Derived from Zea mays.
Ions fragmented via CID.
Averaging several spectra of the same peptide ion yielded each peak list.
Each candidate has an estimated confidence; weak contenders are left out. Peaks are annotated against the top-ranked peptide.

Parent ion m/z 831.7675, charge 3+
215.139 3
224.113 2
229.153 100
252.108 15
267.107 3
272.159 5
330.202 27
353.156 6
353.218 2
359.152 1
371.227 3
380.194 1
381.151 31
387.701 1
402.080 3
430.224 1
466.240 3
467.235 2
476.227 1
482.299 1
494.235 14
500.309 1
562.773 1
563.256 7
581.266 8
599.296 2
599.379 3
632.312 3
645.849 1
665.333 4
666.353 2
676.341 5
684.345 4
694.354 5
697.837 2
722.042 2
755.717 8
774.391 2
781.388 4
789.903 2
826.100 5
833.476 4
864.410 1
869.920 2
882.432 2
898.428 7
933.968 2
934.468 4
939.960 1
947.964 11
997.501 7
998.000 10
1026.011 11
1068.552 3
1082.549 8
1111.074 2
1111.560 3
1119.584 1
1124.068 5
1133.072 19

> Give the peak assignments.
mz,ion
229.15,y2 +PL
330.20,y3 +T
500.31,y5 +GL
599.38,y6 +V
252.11,b3 +GGH
381.15,b4 +E
494.24,b5 +L
581.27,b6 +S
694.35,b7 +L
781.39,b8 +S
882.43,b9 +T
562.77,b12++ +GNA
697.84,b15++ +GGR
789.90,b17++ +LA
869.92,b18++ +C[Carbamidomethyl]
898.43,b19++ +G
947.96,b20++ +V
997.50,b21++ +V
1026.01,b22++ +G
1082.55,b23++ +L
1133.07,b24++ +T
482.30,y5-H2O
476.23,b5-H2O
563.26,b6-H2O
676.34,b7-H2O
864.41,b9-H2O
1124.07,b24-H2O++
224.11,a3
353.16,a4
466.24,a5
666.35,a7
826.10,prec-NH3+++
215.14,internal-LT
267.11,internal-HE
272.16,internal-GLT
371.23,internal-VGLT
380.19,internal-HEL
467.24,a5 isotope
998.00,b21++ isotope

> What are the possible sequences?
GGHELSLSTGNAGGRLAC[Carbamidomethyl]GVVGLTPL
Estimated confidence: 99%

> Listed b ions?
b3, b4, b5, b6, b7, b8, b9, b12, b15, b17, b18, b19, b20, b21, b22, b23 and b24.

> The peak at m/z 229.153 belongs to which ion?
m/z 229.153 is assigned as y2, that is, the last 2 residues (PL), charge 1+.

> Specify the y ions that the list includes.
y2, y3, y5 and y6.

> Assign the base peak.
m/z: 229.153 | Ion: y2 | Description: the last 2 residues (PL), charge 1+